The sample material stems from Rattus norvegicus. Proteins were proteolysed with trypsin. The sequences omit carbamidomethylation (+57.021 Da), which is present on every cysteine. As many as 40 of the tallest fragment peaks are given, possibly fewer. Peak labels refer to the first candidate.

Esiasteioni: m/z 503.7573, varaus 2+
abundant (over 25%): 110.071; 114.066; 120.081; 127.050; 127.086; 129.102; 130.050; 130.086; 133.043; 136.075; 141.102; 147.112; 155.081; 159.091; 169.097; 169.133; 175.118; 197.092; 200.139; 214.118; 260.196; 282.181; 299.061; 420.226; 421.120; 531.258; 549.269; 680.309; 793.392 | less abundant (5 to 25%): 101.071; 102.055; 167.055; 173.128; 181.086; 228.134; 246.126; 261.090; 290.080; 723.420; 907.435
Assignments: 147.112 (y1 +K) | 260.196 (y2 +L) | 420.226 (y3 +C) | 549.269 (y4 +E) | 680.309 (y5 +M) | 793.392 (y6 +L) | 907.435 (y7 +N) | 214.118 (b2 +VN) | 129.102 (y1-18) | 130.086 (y1-17) | 531.258 (y4-18) | 197.092 (b2-17) | 421.120 (internal MEC) | 102.055 (immonium E) | 133.043 (immonium C(cam))
ID: VNLMECLK (confidence 99%)
Modifications: only the fixed ones
Explained intensity: 44%
Protein match: Desmocollin 2 (Dsc2, D3ZJR7)
Protein positions: 52-59
Taxon: Rattus norvegicus
Measured neutral mass: 1005.500 Da
Stretches of unproven order: none